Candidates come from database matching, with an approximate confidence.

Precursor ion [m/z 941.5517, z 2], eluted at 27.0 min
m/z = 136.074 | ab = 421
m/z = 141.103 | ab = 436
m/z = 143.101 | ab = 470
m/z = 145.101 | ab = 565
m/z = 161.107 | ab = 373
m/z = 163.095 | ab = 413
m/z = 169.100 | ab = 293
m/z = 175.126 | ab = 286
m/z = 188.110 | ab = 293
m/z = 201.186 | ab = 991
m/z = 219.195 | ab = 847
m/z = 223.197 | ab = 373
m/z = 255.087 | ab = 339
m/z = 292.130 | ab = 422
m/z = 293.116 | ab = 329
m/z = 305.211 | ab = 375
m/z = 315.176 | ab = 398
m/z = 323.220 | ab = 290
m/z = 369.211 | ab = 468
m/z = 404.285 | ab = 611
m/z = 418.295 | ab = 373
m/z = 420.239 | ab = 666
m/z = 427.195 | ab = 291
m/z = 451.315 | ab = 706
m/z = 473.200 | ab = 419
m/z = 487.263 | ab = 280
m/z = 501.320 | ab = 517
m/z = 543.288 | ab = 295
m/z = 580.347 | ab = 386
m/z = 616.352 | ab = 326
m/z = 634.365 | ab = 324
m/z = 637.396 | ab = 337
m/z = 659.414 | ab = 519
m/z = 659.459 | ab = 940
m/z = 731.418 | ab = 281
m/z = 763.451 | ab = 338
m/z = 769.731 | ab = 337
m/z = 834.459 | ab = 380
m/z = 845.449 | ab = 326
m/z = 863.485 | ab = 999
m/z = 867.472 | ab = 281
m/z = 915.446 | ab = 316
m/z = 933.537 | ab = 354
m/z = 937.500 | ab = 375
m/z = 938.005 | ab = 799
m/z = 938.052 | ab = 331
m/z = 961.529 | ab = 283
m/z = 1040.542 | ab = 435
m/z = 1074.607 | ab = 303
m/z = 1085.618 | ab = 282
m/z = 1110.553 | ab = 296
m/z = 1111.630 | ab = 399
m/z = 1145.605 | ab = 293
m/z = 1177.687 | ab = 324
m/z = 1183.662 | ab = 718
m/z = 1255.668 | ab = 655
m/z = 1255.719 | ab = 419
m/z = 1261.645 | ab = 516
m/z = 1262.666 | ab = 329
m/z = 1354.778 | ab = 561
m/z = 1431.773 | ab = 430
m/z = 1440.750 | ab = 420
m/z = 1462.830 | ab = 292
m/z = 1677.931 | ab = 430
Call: [iTRAQ8plex]-DTAIQQIVEEK[iTRAQ8plex] (likely, 65%)
Assignments: 305.21 -> cleaved tag | 420.24 -> b1 | 451.32 -> y1 | 961.53 -> b6 | 1074.61 -> b7 | 1177.69 -> y7 | 1431.77 -> b10 | 1462.83 -> y10

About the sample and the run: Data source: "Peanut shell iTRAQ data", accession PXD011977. Sample from Arachis hypogaea. Experimental condition: run type: fraction series; material: shell; extract: high-pH reversed-phase peptide fraction; itraq channels: mixed treatment conditions. Protease used: trypsin. Instrument for these spectra: TripleTOF 5600.